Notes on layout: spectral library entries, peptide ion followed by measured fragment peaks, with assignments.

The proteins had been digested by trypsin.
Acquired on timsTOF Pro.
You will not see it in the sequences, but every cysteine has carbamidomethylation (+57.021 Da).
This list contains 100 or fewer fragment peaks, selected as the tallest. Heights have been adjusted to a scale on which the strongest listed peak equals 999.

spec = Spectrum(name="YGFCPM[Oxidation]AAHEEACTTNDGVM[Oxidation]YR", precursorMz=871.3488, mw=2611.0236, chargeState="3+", peak_list=[
    (365.131, 10),
    (368.160, 46, "b3+"),
    (437.181, 12),
    (485.214, 23, "y3+"),
    (500.196, 69, "a4+"),
    (528.189, 87, "b4+"),
    (528.209, 22),
    (577.312, 14, "y5-CH4SO+"),
    (641.308, 62, "y5+"),
    (665.759, 13),
    (690.769, 28, "b12++"),
    (715.272, 16),
    (716.295, 11),
    (725.282, 11),
    (756.336, 44, "y6+"),
    (770.788, 17, "b13++"),
    (803.284, 14),
    (812.805, 18),
    (818.338, 15),
    (844.344, 16),
    (854.329, 33),
    (862.828, 15, "b15-H2O++"),
    (863.331, 20, "b15-H2O++ 13C"),
    (920.886, 24, "y16++"),
    (928.850, 31, "b16++"),
    (953.391, 11),
    (971.425, 66, "y8+"),
    (971.428, 35),
    (1064.921, 12),
    (1113.931, 14, "y19-H2O++"),
    (1232.502, 45, "y10+"),
    (1303.541, 11, "y11+"),
    (1309.496, 39, "b11+"),
    (1442.560, 20),
    (1512.567, 35),
    (1533.584, 19),
    (1542.579, 41),
    (1563.618, 24),
    (1641.619, 36, "b14+"),
    (1684.632, 26),
    (1709.659, 33),
    (1742.646, 27, "b15+"),
    (1769.719, 51, "y15+"),
    (1907.754, 14),
    (1971.727, 28, "b17+"),
    (2020.843, 101, "y18-CH4SO+"),
    (2066.828, 64, "y18-H2O+"),
    (2084.843, 577, "y18+"),
    (2181.868, 23),
    (2244.871, 249, "y19+"),
    (2275.855, 20),
    (2326.924, 30),
    (2385.972, 17),
    (2391.942, 96, "y20+"),
    (2448.966, 97, "y21+"),
    (2503.002, 28),
    (2548.038, 117),
    (2594.006, 152),
    (2611.755, 25),
    (2612.027, 999, "precursor+")
])
Estimated confidence: 99%

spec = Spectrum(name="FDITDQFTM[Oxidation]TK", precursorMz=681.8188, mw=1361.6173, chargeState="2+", peak_list=[
    (215.138, 34, "IT internal"),
    (217.096, 27),
    (235.105, 82, "a2+"),
    (245.091, 24, "b2-H2O+"),
    (248.158, 34, "y2+"),
    (263.100, 90, "b2+"),
    (319.125, 41),
    (330.163, 118, "DIT internal"),
    (342.143, 37),
    (345.141, 70, "TDQ internal"),
    (352.123, 26),
    (371.171, 25),
    (374.130, 24),
    (376.182, 125, "b3+"),
    (388.204, 31),
    (390.205, 33),
    (395.186, 33),
    (402.689, 32),
    (414.228, 32),
    (430.170, 33),
    (431.239, 103),
    (440.173, 27),
    (447.188, 24),
    (448.255, 24),
    (458.220, 162, "ITDQ internal"),
    (476.214, 24),
    (477.230, 122, "b4+"),
    (494.225, 34, "y8++"),
    (496.242, 279, "y4+"),
    (518.771, 43),
    (520.709, 24),
    (527.796, 25),
    (534.198, 30),
    (540.230, 29),
    (548.745, 27),
    (552.256, 30),
    (561.227, 25),
    (564.248, 58),
    (574.244, 124, "b5-H2O+"),
    (579.312, 131, "y5-CH4SO+"),
    (592.256, 46, "b5+"),
    (592.283, 35),
    (605.292, 48),
    (613.772, 24),
    (614.251, 52),
    (614.784, 29),
    (620.791, 30),
    (639.275, 26),
    (643.310, 437, "y5+"),
    (645.324, 66),
    (645.787, 33),
    (649.816, 31, "precursor-CH4SO++"),
    (652.375, 24),
    (653.255, 25),
    (658.278, 35),
    (659.300, 31),
    (672.329, 29),
    (673.324, 48),
    (674.256, 47),
    (676.292, 32),
    (686.268, 24),
    (690.339, 129),
    (692.357, 41),
    (699.587, 29),
    (702.307, 80, "b6-H2O+"),
    (705.274, 29),
    (707.369, 160, "y6-CH4SO+"),
    (720.315, 34, "b6+"),
    (722.278, 74),
    (736.333, 27),
    (745.654, 28),
    (747.449, 48),
    (753.368, 50, "y6-H2O+"),
    (754.299, 48),
    (754.344, 176, "y6-NH3+"),
    (771.366, 399, "y6+"),
    (804.386, 25),
    (822.399, 364, "y7-CH4SO+"),
    (823.368, 27),
    (833.375, 25),
    (850.374, 24),
    (867.385, 63, "b7+"),
    (868.353, 25),
    (870.402, 43),
    (871.366, 24),
    (886.396, 570, "y7+"),
    (890.414, 26),
    (905.435, 34),
    (923.444, 601, "y8-CH4SO+"),
    (944.401, 34),
    (951.409, 34, "b8-NH3+"),
    (969.428, 202, "y8-H2O+"),
    (973.497, 25),
    (987.443, 999, "y8+"),
    (1036.528, 78, "y9-CH4SO+"),
    (1100.526, 212, "y9+"),
    (1215.552, 139, "y10+"),
    (1261.589, 64),
    (1317.510, 71),
    (1361.713, 474)
])
Estimated confidence: 99%

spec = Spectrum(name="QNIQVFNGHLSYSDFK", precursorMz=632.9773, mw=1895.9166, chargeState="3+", peak_list=[
    (200.136, 124),
    (211.104, 115),
    (221.066, 124),
    (243.109, 95, "b2+"),
    (251.030, 101),
    (294.178, 229, "y2+"),
    (311.136, 132),
    (311.171, 145),
    (322.132, 181),
    (322.154, 102),
    (323.206, 104),
    (339.163, 399, "b3-NH3+"),
    (339.186, 101),
    (345.156, 113),
    (355.212, 152),
    (356.191, 139, "b3+"),
    (369.177, 97),
    (394.166, 123),
    (403.180, 112),
    (422.203, 97),
    (439.171, 124),
    (444.214, 117),
    (445.201, 99),
    (456.193, 119),
    (460.227, 135),
    (465.053, 146),
    (467.225, 134, "b4-NH3+"),
    (472.223, 97),
    (475.197, 97),
    (479.286, 159),
    (485.200, 135),
    (488.242, 137),
    (496.231, 119, "y4+"),
    (497.257, 155),
    (498.105, 110),
    (498.725, 124),
    (506.198, 95),
    (507.666, 106),
    (511.167, 174),
    (511.604, 110),
    (513.108, 102),
    (517.103, 124),
    (529.238, 134),
    (536.599, 102),
    (540.221, 104),
    (558.269, 101),
    (560.289, 209),
    (566.314, 146),
    (571.613, 132),
    (582.220, 104),
    (590.256, 243),
    (603.262, 97),
    (607.795, 110),
    (611.316, 113, "b11-NH3++"),
    (618.262, 155),
    (631.294, 117),
    (636.323, 166),
    (638.315, 185),
    (650.275, 137),
    (657.808, 254, "y11++"),
    (658.306, 664),
    (663.319, 104),
    (665.845, 155),
    (666.306, 664),
    (669.830, 170),
    (678.341, 146),
    (683.322, 97),
    (684.792, 170),
    (689.336, 165),
    (694.285, 110),
    (698.333, 121, "y12-H2O++"),
    (700.834, 99),
    (703.298, 223),
    (707.347, 194, "y12++"),
    (712.831, 240),
    (742.322, 298),
    (744.857, 104, "b13++"),
    (746.331, 746, "y6+"),
    (776.359, 123),
    (776.866, 130),
    (785.355, 123),
    (816.454, 110),
    (827.433, 159),
    (829.428, 106),
    (838.434, 104),
    (839.308, 128),
    (859.413, 871, "y7+"),
    (875.481, 119),
    (883.455, 112, "b8-H2O+"),
    (884.436, 234, "b8-NH3+"),
    (890.933, 106),
    (920.448, 139),
    (996.477, 435, "y8+"),
    (1011.474, 194),
    (1021.430, 317),
    (1053.506, 999, "y9+"),
    (1167.545, 587, "y10+"),
    (1170.499, 130),
    (1315.628, 97),
    (1524.710, 541, "y13-NH3+")
])
Estimated confidence: 99%